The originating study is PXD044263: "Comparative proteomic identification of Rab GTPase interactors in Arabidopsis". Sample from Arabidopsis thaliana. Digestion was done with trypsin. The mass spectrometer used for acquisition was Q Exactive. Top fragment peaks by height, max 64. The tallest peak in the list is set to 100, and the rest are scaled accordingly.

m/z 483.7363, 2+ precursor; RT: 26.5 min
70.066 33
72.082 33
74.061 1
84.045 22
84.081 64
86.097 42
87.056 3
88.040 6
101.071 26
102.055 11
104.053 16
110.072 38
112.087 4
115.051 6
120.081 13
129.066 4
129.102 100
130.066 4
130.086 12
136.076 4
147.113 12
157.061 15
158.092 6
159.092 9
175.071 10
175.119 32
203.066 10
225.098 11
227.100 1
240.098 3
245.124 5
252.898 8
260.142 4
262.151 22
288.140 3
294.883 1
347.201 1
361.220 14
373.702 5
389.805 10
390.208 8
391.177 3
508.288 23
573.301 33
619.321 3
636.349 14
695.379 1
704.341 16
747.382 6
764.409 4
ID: SDQQFVSR - near certain, 99%
Theoretical neutral mass: 965.4567 Da; Explained intensity: 35%; Bond coverage: 6 of 7; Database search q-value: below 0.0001; Order taken from the database: S1-D2
Ions assigned: 72.082 is immonium V | 84.045 is immonium Q-17 | 88.040 is immonium D | 101.071 is immonium Q | 112.087 is immonium R-17 | 120.081 is immonium F | 158.092 is y1-17 | 175.071 is a2 | 175.119 is y1 | 203.066 is b2 | 245.124 is y2-17 | 262.151 is y2 | 361.220 is y3 | 373.702 is y6-18^2 | 508.288 is y4 | 619.321 is y5-17 | 636.349 is y5 | 747.382 is y6-17 | 764.409 is y6